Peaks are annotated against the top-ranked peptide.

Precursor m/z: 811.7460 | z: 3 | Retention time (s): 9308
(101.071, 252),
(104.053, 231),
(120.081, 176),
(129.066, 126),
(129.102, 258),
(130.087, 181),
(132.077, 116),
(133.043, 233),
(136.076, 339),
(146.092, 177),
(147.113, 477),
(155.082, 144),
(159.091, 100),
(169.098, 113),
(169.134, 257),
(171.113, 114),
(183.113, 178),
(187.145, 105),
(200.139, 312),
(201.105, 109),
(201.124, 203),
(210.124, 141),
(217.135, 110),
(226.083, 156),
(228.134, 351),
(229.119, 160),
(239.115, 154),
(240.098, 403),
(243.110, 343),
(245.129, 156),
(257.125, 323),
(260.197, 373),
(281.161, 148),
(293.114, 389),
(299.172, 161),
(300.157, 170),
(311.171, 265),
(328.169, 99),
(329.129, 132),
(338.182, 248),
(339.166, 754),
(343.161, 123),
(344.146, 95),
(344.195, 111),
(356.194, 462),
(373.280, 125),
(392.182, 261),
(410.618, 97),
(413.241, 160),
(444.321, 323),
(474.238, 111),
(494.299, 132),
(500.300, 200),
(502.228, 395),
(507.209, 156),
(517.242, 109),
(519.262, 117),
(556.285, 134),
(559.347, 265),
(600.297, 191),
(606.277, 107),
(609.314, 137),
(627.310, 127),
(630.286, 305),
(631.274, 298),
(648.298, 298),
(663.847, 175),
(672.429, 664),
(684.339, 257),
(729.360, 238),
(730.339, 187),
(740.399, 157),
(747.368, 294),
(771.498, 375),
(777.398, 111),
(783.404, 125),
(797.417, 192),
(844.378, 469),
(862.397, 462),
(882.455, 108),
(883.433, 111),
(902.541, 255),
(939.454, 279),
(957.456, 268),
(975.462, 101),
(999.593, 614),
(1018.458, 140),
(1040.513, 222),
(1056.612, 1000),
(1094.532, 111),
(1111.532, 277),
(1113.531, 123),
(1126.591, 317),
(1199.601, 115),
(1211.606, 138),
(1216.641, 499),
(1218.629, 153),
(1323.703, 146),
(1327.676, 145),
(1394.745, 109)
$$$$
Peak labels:
101.071,a1+
104.053,imm M
129.102,y1-H2O+
130.087,y1-NH3+
133.043,imm C(cam)
136.076,imm Y
147.113,y1+
155.082,int GP
187.145,y3++
200.139,int QV-CO
201.124,int EV-CO
228.134,int QV
229.119,int EV
239.115,b2-H2O+
240.098,b2-NH3+
243.110,int NQ
257.125,b2+
260.197,y2+
293.114,int YE
300.157,int LDA
328.169,int PMV
338.182,b3-H2O+
339.166,b3-NH3+
343.161,int DLN
344.146,int EVD
356.194,b3+
373.280,y3+
392.182,int VYE
413.241,int LDAL
444.321,y4+
500.300,y9++
502.228,b4-NH3+
507.209,int YEVD
519.262,b4+
556.285,int PMVLD
559.347,y5+
630.286,b5-H2O+
631.274,b5-NH3+
648.298,b5+
663.847,y12-H2O++
672.429,y6+
729.360,b6-H2O+
730.339,b6-NH3+
747.368,b6+
771.498,y7+
844.378,b7-H2O+
862.397,b7+
902.541,y8+
999.593,y9+
1056.612,y10+
1216.641,y11+
1327.676,y12-NH3+
ID: QQVYEVDLNQC[Carbamidomethyl]GPMVLDALIK
Chance of being right: 99%
Lower-ranked matches: none found
Calculated mass: 2432.2080 Da; Error: +3.4 ppm; Bonds covered: 17 of 20; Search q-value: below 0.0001; Protein: Succinate dehydrogenase [ubiquinone] iron-sulfur subunit, mitochondrial (DPMN_124049, A0A9D4JRV0); Order not fixed by the main ion series: L8-Q10
Looks chimeric with: VSC[Carbamidomethyl]LGVTEDGMAVATGSWDSFLK/3 at m/z 810.71, with y4+ 494.299, b5+ 517.242, y8+ 939.454, b10+ 1018.458, y9+ 1040.513

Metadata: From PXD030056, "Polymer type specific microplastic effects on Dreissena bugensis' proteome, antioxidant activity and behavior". Sample: Dreissena rostriformis bugensis. Sample details: material: digestive gland. Proteolytic enzyme: trypsin. The instrument used was Q Exactive HF-X.